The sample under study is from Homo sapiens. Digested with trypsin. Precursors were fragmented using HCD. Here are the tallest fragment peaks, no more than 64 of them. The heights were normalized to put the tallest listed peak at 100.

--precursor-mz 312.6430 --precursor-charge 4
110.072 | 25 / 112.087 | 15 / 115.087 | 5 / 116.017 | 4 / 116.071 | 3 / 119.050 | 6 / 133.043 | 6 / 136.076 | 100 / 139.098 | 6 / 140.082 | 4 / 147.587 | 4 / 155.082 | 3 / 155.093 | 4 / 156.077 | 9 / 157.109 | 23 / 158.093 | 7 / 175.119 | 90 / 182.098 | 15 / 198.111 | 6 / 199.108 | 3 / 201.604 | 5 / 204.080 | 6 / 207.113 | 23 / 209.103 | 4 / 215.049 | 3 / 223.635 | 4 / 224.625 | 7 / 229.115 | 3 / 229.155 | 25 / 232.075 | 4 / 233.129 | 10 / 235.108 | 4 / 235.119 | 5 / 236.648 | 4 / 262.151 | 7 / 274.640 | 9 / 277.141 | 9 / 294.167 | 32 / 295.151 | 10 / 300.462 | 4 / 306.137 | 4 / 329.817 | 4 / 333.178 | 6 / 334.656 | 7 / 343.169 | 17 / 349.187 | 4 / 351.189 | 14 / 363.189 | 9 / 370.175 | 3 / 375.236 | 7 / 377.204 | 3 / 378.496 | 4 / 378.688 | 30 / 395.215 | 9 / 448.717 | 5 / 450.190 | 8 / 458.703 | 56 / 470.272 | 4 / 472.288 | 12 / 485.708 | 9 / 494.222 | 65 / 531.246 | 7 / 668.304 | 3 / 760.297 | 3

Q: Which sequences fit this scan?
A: PYAC(cam)AHC(cam)GRR 99%

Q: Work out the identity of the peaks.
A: 110.072 = imm. H, 112.087 = imm. R-NH3, 133.043 = imm. C(cam), 136.076 = imm. Y, 157.109 = y1-H2O, 158.093 = y1-NH3, 175.119 = y1, 204.080 = internal-AC(cam)-CO, 207.113 = internal-YA-CO, 209.103 = internal-AH, 229.115 = y5³⁺, 232.075 = internal-AC(cam), 233.129 = a2, 235.108 = internal-YA, 274.640 = y4²⁺, 306.137 = y7³⁺, 329.817 = y8³⁺, 334.656 = y5-NH3²⁺, 343.169 = y5²⁺, 370.175 = y6-NH3²⁺, 378.688 = y6²⁺, 450.190 = y7-NH3²⁺, 458.703 = y7²⁺, 485.708 = y8-NH3²⁺, 494.222 = y8²⁺, 531.246 = y4-NH3, 668.304 = y5-NH3

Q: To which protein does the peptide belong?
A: Zinc finger protein 771 (ZNF771, Q7L3S4), residues 146 to 155.

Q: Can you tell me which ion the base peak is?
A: The peak at m/z 136.076 is imm. Y: the immonium ion of tyrosine.